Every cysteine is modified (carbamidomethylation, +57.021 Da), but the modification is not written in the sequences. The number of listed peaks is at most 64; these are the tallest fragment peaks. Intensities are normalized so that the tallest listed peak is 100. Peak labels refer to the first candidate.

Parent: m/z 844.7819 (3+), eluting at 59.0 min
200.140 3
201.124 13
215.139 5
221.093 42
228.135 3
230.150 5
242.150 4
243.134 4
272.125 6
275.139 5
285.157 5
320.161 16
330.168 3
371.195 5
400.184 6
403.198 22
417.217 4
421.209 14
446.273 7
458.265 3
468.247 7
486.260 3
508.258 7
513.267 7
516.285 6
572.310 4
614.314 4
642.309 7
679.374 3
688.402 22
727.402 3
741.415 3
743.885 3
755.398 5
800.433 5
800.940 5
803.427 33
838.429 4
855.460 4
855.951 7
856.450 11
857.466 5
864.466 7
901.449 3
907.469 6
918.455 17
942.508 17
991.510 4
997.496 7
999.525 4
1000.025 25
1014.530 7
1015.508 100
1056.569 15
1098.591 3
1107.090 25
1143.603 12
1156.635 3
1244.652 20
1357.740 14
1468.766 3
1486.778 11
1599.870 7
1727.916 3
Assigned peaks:
mz,ion
446.27,y4
688.40,y6 +IE
803.43,y7 +D
918.46,y8 +N[Deamidated]
1015.51,y9 +P
508.26,y9^2+
1143.60,y10 +K
572.31,y10^2+
1244.65,y11 +T
1357.74,y12 +L
679.37,y12^2+
1486.78,y13 +E
1599.87,y14 +L
800.43,y14^2+
1727.92,y15 +Q
864.47,y15^2+
942.51,y17^2+ +GV
1000.03,y18^2+ +D
1056.57,y19^2+ +I
1107.09,y20^2+ +T
1156.64,y21^2+ +V
221.09,b2 +GY
320.16,b3 +V
421.21,b4 +T
997.50,y9-H2O
614.31,y11-NH3^2+
1468.77,y13-H2O
855.46,y15-H2O^2+
855.95,y15-NH3^2+
991.51,y18-NH3^2+
403.20,b4-H2O
516.29,b5-H2O
856.45,b16-H2O^2+
200.14,int(VQ-CO)
201.12,int(VT)
215.14,int(TI)
228.14,int(VQ)
230.15,int(TK)
242.15,int(QL)
243.13,int(LE)
272.13,int(DGV)
285.16,int(GVQ)
330.17,int(TID)
371.20,int(QLE)
400.18,int(DGVQ)
800.94,y14^2+ 13C
Best hit: GYVTIDGVQLELTKPN[Deamidated]DIETLGR (confident)
Modifications: deamidation on N16 | Elemental formula: C111H182N28O39 | Precursor error: +4.7 ppm | Backbone bonds with an ion: 16 of 22 | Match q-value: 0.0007 | Stretches of unproven order: G1-Y2, G7-V8, I18-E19, T20-R23

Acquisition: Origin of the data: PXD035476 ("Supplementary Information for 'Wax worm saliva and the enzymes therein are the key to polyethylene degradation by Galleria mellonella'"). Biological source: Galleria mellonella. Conditions of this sample: material: saliva; time: larva; medium: beeswax. Digestion protease: trypsin. Instrument = Q Exactive HF.